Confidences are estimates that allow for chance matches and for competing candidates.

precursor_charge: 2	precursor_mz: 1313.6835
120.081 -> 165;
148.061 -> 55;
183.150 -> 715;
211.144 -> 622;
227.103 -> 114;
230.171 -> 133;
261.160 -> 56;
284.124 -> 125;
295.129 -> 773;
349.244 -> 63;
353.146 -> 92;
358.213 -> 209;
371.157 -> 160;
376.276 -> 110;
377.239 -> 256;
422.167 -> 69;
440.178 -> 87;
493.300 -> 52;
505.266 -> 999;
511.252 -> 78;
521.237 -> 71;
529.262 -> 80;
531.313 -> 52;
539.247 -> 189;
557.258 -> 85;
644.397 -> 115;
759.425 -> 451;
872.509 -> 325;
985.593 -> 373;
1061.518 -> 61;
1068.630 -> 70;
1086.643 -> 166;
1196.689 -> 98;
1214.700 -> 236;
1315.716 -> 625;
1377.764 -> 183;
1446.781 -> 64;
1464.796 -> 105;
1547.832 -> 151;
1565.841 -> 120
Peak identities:
* 148.061 = y1 +E
* 295.129 = y2 +F
* 505.266 = y4 +PI
* 1061.518 = y10
* 377.239 = b1 +(tmt)-F
* 531.313 = b3 +PG
* 644.397 = b4 +I
* 759.425 = b5 +D
* 872.509 = b6 +L
* 985.593 = b7 +L
* 1086.643 = b8 +T
* 1214.700 = b9 +Q
* 1377.764 = b10 +Y
* 1464.796 = b11 +S
* 1565.841 = b12 +T
* 1068.630 = b8-H2O
* 1196.689 = b9-H2O
* 1446.781 = b11-H2O
* 1547.832 = b12-H2O
* 349.244 = a1
* 183.150 = int PI-CO
* 211.144 = int PI
* 227.103 = int PE
* 261.160 = int IF
* 284.124 = int PEG
* 358.213 = int PIF
* 371.157 = int PEGS
* 557.258 = int PEGSSV
* 120.081 = immonium F
* 230.171 = cleaved tag
Sequence: (tmt)-FPGIDLLTQYSTPEGSSVPIFE
Probability: 99%
Not ruled out: none close
PTMs: a TMT 6/10/11-plex tag on the N-terminus
Calculated mass: 2625.3417 Da
Precursor error: +4.1 ppm
Cleavages seen: 14 of 21
Organism: Mus musculus
Specificity: one end was not made by the enzyme
Order not fixed by the main ion series: P2-G3, P13-V18, P19-I20

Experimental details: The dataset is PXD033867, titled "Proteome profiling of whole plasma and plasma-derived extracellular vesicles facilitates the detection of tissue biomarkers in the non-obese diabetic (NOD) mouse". Material from Mus musculus was analysed. The sample: strain: NOD; fraction: HiRIEF fraction 01. The peptides result from digestion with trypsin. Run on Q Exactive HF, fragmented with HCD.